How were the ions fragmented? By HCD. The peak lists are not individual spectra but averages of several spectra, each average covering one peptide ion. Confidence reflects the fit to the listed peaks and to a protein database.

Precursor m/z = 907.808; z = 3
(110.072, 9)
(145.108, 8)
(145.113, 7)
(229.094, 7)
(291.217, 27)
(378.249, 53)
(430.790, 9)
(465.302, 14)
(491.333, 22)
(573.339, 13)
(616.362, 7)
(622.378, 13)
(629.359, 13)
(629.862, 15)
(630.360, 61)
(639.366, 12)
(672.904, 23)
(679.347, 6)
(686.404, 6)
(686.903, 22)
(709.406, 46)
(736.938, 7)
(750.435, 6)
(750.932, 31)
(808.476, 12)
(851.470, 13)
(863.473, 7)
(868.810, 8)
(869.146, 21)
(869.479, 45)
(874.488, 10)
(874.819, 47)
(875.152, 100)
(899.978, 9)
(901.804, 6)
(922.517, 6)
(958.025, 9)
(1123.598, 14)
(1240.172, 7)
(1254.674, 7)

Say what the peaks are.
mz,ion
291.22,y1
378.25,y2
491.33,y3
622.38,y4
709.41,y5
808.48,y6
922.52,y7
1123.60,y9
430.79,b4++
679.35,b8++
465.30,b5-H3PO4++
573.34,b7-H3PO4++
630.36,b8-H3PO4++
686.90,b9-H3PO4++
750.93,b10-H3PO4++
851.47,b12-H3PO4++
958.03,b14-H3PO4++
875.15,precursor-H3PO4+++
901.80,precursor-H2O+++
229.09,int. NN
145.11,intact tag

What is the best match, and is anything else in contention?
[iTRAQ4plex]-GK[iTRAQ4plex]NK[iTRAQ4plex]S[Phospho]SENIQSNNVSMISK[iTRAQ4plex] (confidence 0.90); [iTRAQ4plex]-GK[iTRAQ4plex]NK[iTRAQ4plex]SS[Phospho]ENIQSNNVSMISK[iTRAQ4plex] (confidence 0.10)